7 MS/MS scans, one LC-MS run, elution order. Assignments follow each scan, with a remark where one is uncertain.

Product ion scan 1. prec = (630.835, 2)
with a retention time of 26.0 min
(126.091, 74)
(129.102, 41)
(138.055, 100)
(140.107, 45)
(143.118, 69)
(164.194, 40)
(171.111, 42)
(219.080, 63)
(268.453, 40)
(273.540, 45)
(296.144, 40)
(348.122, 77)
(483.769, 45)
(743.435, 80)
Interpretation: AM[Oxidation]EAVAAQGK[Acetyl]VK
Certainty: 0.80
Other candidates: AM[Oxidation]EAVAAQGKVK[Acetyl] - 0.10
Precursor neutral mass: 1259.655 Da
Fragment annotation (first sequence): 743.435 -> y7, 219.080 -> b2 +AM[Oxidation], 348.122 -> b3 +E, 129.102 -> y1-H2O, 126.091 -> K(ac)-NH3 immonium, 143.118 -> K(ac) immonium

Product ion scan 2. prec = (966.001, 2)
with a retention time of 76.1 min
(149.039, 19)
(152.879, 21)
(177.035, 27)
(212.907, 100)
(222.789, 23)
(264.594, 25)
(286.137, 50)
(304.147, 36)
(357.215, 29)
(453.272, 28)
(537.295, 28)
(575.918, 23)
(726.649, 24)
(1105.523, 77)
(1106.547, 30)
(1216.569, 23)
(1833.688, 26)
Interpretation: LGDVISIQPC[Carbamidomethyl]PDVK[Acetyl]YGK
Certainty: 0.45
Other candidates: LGDVISIQPC[Carbamidomethyl]PDVKYGK[Acetyl] - 0.10; something else - 0.45
Precursor neutral mass: 1929.987 Da
Fragment annotation (first sequence): 537.295 -> y4, 1105.523 -> y9, 286.137 -> b3 +LGD, 1216.569 -> y10-NH3

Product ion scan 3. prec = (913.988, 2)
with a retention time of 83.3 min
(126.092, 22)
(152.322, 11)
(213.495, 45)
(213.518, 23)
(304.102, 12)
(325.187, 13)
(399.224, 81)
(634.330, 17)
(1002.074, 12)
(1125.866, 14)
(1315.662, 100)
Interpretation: VEK[Acetyl]IPGGIIEDSC[Carbamidomethyl]VLR
Certainty: 0.60
Other candidates: something else - 0.40
Precursor neutral mass: 1825.961 Da
Fragment annotation: 634.330 -> y5, 1315.662 -> y12, 399.224 -> b3 +VEK[Acetyl], 325.187 -> IPGG internal, 126.092 -> K(ac)-NH3 immonium

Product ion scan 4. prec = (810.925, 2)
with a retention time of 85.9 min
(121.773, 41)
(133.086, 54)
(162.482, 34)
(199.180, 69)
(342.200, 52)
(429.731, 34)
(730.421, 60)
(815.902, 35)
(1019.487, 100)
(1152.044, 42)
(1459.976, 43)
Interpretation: LIDFLEC[Carbamidomethyl]GK[Acetyl]TNLR
Certainty: 0.90
Precursor neutral mass: 1619.835 Da
Fragment annotation: 730.421 -> y6, 1019.487 -> y8 +EC[Carbamidomethyl], 342.200 -> b3 +LID, 199.180 -> a2

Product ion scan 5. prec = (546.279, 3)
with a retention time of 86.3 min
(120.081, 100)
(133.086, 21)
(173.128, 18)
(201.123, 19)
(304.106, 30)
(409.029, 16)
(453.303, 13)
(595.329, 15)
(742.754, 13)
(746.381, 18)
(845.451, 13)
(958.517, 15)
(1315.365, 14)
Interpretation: FDSLTDLVEHYK[Acetyl]K
Certainty: 0.85
Other candidates: FDSLTDLVEHYKK[Acetyl] - 0.05
Precursor neutral mass: 1635.815 Da
Fragment annotation (first sequence): 746.381 -> y5, 845.451 -> y6 +V, 958.517 -> y7 +L, 173.128 -> SL-CO internal, 201.123 -> SL internal, 120.081 -> F immonium

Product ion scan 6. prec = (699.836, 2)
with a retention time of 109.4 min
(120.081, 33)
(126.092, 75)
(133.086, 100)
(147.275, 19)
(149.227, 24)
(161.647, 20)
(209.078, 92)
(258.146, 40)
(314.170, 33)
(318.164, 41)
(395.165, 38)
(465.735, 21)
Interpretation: VVDLMAYMASK[Acetyl]E
Certainty: 0.60
Other candidates: something else - 0.40
Precursor neutral mass: 1397.657 Da
Fragment annotation: 318.164 -> y2 +K[Acetyl]E, 314.170 -> b3 +VVD, 126.092 -> K(ac)-NH3 immonium

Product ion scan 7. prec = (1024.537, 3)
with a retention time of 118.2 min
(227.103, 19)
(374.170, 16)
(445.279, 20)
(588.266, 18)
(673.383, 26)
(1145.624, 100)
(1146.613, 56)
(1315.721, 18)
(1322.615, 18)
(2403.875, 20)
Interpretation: ELASQPDVDGFLVGGASLK[Acetyl]PEFVDIINAK
Certainty: 0.60
Other candidates: something else - 0.40
Precursor neutral mass: 3070.589 Da
Fragment annotation: 445.279 -> y4, 673.383 -> y6 +DI, 1145.624 -> y10, 1315.721 -> y11 +K[Acetyl], 227.103 -> PE internal, 374.170 -> PEF internal, 588.266 -> PEFVD internal

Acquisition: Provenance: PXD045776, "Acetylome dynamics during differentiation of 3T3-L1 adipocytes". The sample derives from Mus musculus. The study follows how protein lysine acetylation changes during differentiation of mouse 3T3-L1 preadipocytes into mature adipocytes. Cells were sampled at the start of differentiation (day 0), an intermediate stage (day 5) and a terminal stage (day 10) in triplicate, and acetylated peptides were enriched and quantified label-free. The sample: strain: 3T3-L1; material: differentiating adipocyte cells; extract: acetyl-lysine peptide immunoaffinity enrichment. The proteins underwent trypsin digestion. Measured on Q Exactive HF.